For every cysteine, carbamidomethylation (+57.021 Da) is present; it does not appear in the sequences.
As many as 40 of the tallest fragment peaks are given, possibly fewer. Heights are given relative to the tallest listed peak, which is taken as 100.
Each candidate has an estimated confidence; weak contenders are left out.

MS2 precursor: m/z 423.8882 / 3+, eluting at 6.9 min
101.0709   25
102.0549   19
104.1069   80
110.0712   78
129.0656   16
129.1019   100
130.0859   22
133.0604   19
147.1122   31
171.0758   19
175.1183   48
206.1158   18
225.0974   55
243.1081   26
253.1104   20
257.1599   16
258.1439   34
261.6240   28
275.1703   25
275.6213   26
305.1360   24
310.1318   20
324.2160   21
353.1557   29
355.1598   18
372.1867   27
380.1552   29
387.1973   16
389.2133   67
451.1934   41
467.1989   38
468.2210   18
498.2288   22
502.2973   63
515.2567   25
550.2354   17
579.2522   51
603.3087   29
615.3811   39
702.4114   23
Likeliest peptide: HSQNTSLINQK - very high
Calculated mass: 1268.6473 Da | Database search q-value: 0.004 | Specificity: one end was not made by the enzyme
Ion assignments: {"101.0709": "Q immonium", "110.0712": "H immonium", "129.1019": "y1-H2O", "130.0859": "y1-NH3", "147.1122": "y1", "225.0974": "b2", "243.1081": "internal QN", "257.1599": "y2-H2O", "258.1439": "y2-NH3", "275.1703": "y2", "275.6213": "b5-H2O++", "353.1557": "b3", "372.1867": "y3-NH3", "389.2133": "y3", "467.1989": "b4", "502.2973": "y4", "550.2354": "b5-H2O", "615.3811": "y5", "702.4114": "y6"}

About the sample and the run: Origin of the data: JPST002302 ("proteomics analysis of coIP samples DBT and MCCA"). Derived from Mus musculus. Heart lysates in RIPA buffer immunoprecipitated with anti-DBT, anti-MCCA or IgG on protein G beads; tryptic peptides analysed label-free by nanoLC C18 on Q Exactive HF, positive ESI, data-dependent acquisition. Experimental condition: genotype: wild type; treatment: anti-MCCA antibody pull-down. The digesting enzyme was trypsin. Fragmentation type: HCD.